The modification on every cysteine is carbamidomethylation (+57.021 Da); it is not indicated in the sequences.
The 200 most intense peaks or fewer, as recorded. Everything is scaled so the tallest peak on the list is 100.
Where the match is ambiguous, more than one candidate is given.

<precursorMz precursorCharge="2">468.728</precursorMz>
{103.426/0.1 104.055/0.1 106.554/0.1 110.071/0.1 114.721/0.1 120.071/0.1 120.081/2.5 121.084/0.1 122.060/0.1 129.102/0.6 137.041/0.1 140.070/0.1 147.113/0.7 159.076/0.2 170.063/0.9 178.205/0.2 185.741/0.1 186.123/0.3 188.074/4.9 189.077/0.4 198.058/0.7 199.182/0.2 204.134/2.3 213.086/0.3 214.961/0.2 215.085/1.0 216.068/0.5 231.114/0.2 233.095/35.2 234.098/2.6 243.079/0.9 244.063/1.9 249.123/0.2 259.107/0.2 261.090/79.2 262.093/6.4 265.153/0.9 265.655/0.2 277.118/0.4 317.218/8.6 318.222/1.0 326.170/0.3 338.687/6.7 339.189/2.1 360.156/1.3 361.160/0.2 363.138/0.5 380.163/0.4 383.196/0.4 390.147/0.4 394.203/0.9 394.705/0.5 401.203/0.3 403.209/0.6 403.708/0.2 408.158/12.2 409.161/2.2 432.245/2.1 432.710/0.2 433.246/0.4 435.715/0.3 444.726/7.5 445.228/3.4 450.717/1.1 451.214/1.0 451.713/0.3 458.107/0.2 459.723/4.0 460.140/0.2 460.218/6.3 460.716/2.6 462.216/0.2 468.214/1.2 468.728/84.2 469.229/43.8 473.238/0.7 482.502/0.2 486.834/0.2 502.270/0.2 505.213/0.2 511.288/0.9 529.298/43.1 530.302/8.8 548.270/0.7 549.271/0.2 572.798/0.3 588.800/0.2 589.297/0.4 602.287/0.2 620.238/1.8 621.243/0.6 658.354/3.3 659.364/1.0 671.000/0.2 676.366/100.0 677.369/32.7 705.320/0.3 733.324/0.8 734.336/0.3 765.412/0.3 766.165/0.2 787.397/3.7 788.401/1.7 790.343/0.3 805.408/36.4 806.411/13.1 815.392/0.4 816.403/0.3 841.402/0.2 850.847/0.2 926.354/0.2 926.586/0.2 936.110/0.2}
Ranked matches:
  MEFPDLGK [0.99]
PTMs: none; Theoretical neutral mass: 935.4423 Da; Intensity explained: 94%; Cleavages seen: 7 of 7; Order not fixed by the main ion series: none
What each peak is:
676.366  y6
468.728  parent^2
261.090  b2
469.229  parent^2+i
529.298  y5
805.408  y7
233.095  a2
677.369  y6+i
806.411  y7+i
408.158  b3
530.302  y5+i
317.218  y3
338.687  y6^2
262.093  b2+i
460.218  parent-NH3^2
459.723  parent-H2O^2
787.397  y7-H2O
658.354  y6-H2O
460.716  parent-NH3^2+i
234.098  a2+i
120.081  immonium F
204.134  y2
409.161  b3+i
432.245  y4
339.189  y6^2+i
620.238  b5
788.401  y7-H2O+i
360.156  internal FPD
659.364  y6-H2O+i
318.222  y3+i
394.203  y7-H2O^2
243.079  b2-H2O
511.288  y5-H2O
265.153  y5^2
733.324  b6
147.113  y1
473.238  internal FPDL
403.209  y7^2
129.102  y1-H2O
621.243  b5+i
394.705  y7-H2O^2+i
390.147  b3-H2O
277.118  internal EF
380.163  a3
433.246  y4+i
326.170  internal PDL
213.086  internal PD
790.343  b7
186.123  y2-H2O
249.123  internal EF-CO
403.708  y7^2+i
505.213  b4
259.107  internal EF-H2O
361.160  internal FPD+i
265.655  y5^2+i
121.084  immonium F+i

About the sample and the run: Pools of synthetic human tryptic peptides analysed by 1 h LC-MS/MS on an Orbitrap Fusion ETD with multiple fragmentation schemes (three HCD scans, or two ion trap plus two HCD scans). Recorded for this sample: run type: standard. Fragmentation method: HCD. Sample: chemically synthesised peptides.